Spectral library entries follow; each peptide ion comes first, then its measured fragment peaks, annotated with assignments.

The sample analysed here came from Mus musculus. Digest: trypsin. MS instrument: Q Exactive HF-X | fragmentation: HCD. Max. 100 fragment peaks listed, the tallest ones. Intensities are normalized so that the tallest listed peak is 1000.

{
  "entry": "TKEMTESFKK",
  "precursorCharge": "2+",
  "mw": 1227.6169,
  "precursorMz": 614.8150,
  "peak_list": [
  {"productMz": 110.072, "relInt": 61},
  {"productMz": 129.103, "relInt": 1000, "ion": "y1-H2O"},
  {"productMz": 130.087, "relInt": 81, "ion": "y1-NH3"},
  {"productMz": 147.113, "relInt": 130, "ion": "y1"},
  {"productMz": 175.119, "relInt": 135},
  {"productMz": 212.140, "relInt": 73, "ion": "b2-H2O"},
  {"productMz": 213.123, "relInt": 35, "ion": "b2-NH3"},
  {"productMz": 215.941, "relInt": 51},
  {"productMz": 230.150, "relInt": 202, "ion": "b2"},
  {"productMz": 275.208, "relInt": 53, "ion": "y2"},
  {"productMz": 286.141, "relInt": 34},
  {"productMz": 300.204, "relInt": 17},
  {"productMz": 341.182, "relInt": 31, "ion": "b3-H2O"},
  {"productMz": 359.193, "relInt": 92, "ion": "b3"},
  {"productMz": 382.054, "relInt": 38},
  {"productMz": 385.737, "relInt": 32},
  {"productMz": 394.055, "relInt": 38},
  {"productMz": 412.063, "relInt": 144},
  {"productMz": 415.229, "relInt": 69},
  {"productMz": 422.049, "relInt": 97},
  {"productMz": 440.059, "relInt": 274},
  {"productMz": 458.312, "relInt": 74},
  {"productMz": 509.313, "relInt": 45, "ion": "y4"},
  {"productMz": 564.293, "relInt": 54, "ion": "y9(2+)"},
  {"productMz": 593.311, "relInt": 25},
  {"productMz": 596.160, "relInt": 37},
  {"productMz": 597.383, "relInt": 33},
  {"productMz": 606.831, "relInt": 142},
  {"productMz": 702.348, "relInt": 11},
  {"productMz": 739.402, "relInt": 75, "ion": "y6"},
  {"productMz": 807.365, "relInt": 11, "ion": "b7"},
  {"productMz": 870.439, "relInt": 121, "ion": "y7"},
  {"productMz": 947.459, "relInt": 20},
  {"productMz": 953.524, "relInt": 16},
  {"productMz": 955.413, "relInt": 13},
  {"productMz": 981.475, "relInt": 60, "ion": "y8-H2O"},
  {"productMz": 982.464, "relInt": 22, "ion": "y8-NH3"},
  {"productMz": 999.483, "relInt": 324, "ion": "y8"},
  {"productMz": 1055.562, "relInt": 38},
  {"productMz": 1056.580, "relInt": 12},
  {"productMz": 1082.526, "relInt": 15, "ion": "b9"},
  {"productMz": 1084.536, "relInt": 17}
]
}
Certainty: confident

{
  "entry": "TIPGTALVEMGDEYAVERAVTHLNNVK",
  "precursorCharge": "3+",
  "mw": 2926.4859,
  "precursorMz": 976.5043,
  "peak_list": [
  {"productMz": 215.139, "relInt": 165, "ion": "b2"},
  {"productMz": 226.119, "relInt": 111},
  {"productMz": 228.134, "relInt": 300, "ion": "internal LN"},
  {"productMz": 238.119, "relInt": 183, "ion": "internal PGT-H2O"},
  {"productMz": 244.165, "relInt": 111},
  {"productMz": 256.129, "relInt": 395, "ion": "internal PGT"},
  {"productMz": 309.156, "relInt": 239},
  {"productMz": 310.179, "relInt": 99},
  {"productMz": 327.166, "relInt": 513, "ion": "internal PGTA"},
  {"productMz": 357.178, "relInt": 80},
  {"productMz": 360.225, "relInt": 81, "ion": "y3"},
  {"productMz": 401.176, "relInt": 141},
  {"productMz": 412.258, "relInt": 292},
  {"productMz": 422.240, "relInt": 200},
  {"productMz": 440.251, "relInt": 560, "ion": "internal PGTAL"},
  {"productMz": 474.271, "relInt": 146, "ion": "y4"},
  {"productMz": 486.784, "relInt": 123},
  {"productMz": 515.258, "relInt": 90},
  {"productMz": 521.311, "relInt": 94},
  {"productMz": 535.314, "relInt": 203},
  {"productMz": 539.322, "relInt": 260, "ion": "internal PGTALV"},
  {"productMz": 583.836, "relInt": 104},
  {"productMz": 587.355, "relInt": 96, "ion": "y5"},
  {"productMz": 626.282, "relInt": 100},
  {"productMz": 632.367, "relInt": 219},
  {"productMz": 640.340, "relInt": 93},
  {"productMz": 650.349, "relInt": 73},
  {"productMz": 668.369, "relInt": 147},
  {"productMz": 724.403, "relInt": 83, "ion": "y6"},
  {"productMz": 754.385, "relInt": 63},
  {"productMz": 776.399, "relInt": 105},
  {"productMz": 778.449, "relInt": 73},
  {"productMz": 782.385, "relInt": 85},
  {"productMz": 799.412, "relInt": 91},
  {"productMz": 837.370, "relInt": 167},
  {"productMz": 871.964, "relInt": 167, "ion": "y15(2+)"},
  {"productMz": 899.129, "relInt": 265},
  {"productMz": 905.131, "relInt": 1000, "ion": "y25(3+)"},
  {"productMz": 958.488, "relInt": 443},
  {"productMz": 1023.507, "relInt": 468, "ion": "y18(2+)"},
  {"productMz": 1079.517, "relInt": 272, "ion": "y19-NH3(2+)"},
  {"productMz": 1088.030, "relInt": 973, "ion": "y19(2+)"},
  {"productMz": 1137.569, "relInt": 967, "ion": "y20(2+)"},
  {"productMz": 1194.106, "relInt": 501, "ion": "y21(2+)"},
  {"productMz": 1220.618, "relInt": 190, "ion": "y22-H2O(2+)"},
  {"productMz": 1229.627, "relInt": 241, "ion": "y22(2+)"},
  {"productMz": 1263.715, "relInt": 341},
  {"productMz": 1308.653, "relInt": 229, "ion": "y24(2+)"},
  {"productMz": 1357.184, "relInt": 665, "ion": "y25(2+)"},
  {"productMz": 1436.675, "relInt": 88},
  {"productMz": 1464.703, "relInt": 77},
  {"productMz": 1466.606, "relInt": 88},
  {"productMz": 1487.248, "relInt": 92},
  {"productMz": 1537.734, "relInt": 73},
  {"productMz": 1580.788, "relInt": 61},
  {"productMz": 1613.863, "relInt": 70, "ion": "y14"},
  {"productMz": 1656.777, "relInt": 46}
]
}
Certainty: confident